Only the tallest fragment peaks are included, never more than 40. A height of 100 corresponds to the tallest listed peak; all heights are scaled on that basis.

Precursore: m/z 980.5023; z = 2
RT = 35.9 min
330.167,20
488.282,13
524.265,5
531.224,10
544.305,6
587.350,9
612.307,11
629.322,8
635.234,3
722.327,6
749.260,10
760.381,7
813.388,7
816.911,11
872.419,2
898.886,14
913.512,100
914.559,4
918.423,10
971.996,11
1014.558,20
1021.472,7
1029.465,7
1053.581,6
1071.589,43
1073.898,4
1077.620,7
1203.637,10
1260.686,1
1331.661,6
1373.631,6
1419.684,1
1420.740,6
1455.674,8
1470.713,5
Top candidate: VAELESEMGTPSAAVLAER (probable, 90%)
PTMs: none
Calculated mass: 1958.9619 Da
Explained intensity: 60%
Bond coverage: 6 of 18
Protein: RanBP2-type domain-containing protein (CHLRE_01g034380v5, A0A2K3E711)
Taxon: Chlamydomonas reinhardtii
Observed mass: 1958.990 Da
Peak assignments:
488.282 y4
587.350 y5 +V
913.512 y9
1014.558 y10 +T
1071.589 y11 +G
1331.661 y13 +EM
629.322 b6
1373.631 b14
1053.581 y11-H2O
524.265 b5-H2O
1029.465 b10-H2O
330.167 internal LES

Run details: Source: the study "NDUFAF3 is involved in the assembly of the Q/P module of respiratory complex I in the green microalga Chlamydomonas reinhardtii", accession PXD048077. In terms of species, the sample is from Chlamydomonas reinhardtii. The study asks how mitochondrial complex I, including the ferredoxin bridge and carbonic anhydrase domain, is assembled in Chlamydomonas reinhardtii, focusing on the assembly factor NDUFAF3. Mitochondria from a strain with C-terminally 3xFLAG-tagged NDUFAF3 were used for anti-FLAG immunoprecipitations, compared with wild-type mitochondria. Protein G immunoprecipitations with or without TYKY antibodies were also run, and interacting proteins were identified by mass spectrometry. The peptides come from proteins digested with trypsin. The data come from Q Exactive.